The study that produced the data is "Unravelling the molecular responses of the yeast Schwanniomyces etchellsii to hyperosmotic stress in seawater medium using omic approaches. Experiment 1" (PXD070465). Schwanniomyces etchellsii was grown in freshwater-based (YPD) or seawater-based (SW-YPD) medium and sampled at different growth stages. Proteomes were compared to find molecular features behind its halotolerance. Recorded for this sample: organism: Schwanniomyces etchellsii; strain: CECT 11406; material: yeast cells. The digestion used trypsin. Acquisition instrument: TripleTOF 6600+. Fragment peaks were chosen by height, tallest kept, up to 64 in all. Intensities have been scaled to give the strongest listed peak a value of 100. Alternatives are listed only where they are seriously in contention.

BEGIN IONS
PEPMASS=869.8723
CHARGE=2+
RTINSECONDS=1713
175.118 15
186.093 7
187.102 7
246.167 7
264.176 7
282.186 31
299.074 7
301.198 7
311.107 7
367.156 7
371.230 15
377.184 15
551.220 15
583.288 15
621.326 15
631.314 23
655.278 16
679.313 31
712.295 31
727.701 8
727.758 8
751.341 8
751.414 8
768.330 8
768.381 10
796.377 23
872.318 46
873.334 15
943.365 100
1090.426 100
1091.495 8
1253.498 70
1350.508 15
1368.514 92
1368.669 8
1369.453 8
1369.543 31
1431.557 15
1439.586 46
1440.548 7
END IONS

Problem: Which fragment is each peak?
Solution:
  175.118 y1
  377.184 y3
  655.278 y5
  712.295 y6
  872.318 y7
  943.365 y8
  1090.426 y9
  1253.498 y10
  1368.514 y11
  371.230 b4
  796.377 b7
  1350.508 y11-H2O
  282.186 b3-H2O
  631.314 b6-H2O

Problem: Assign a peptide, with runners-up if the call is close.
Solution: VSLADYFAC[+57.0215]GDYSDR, 0.99

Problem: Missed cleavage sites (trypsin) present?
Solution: Missed sites: 0.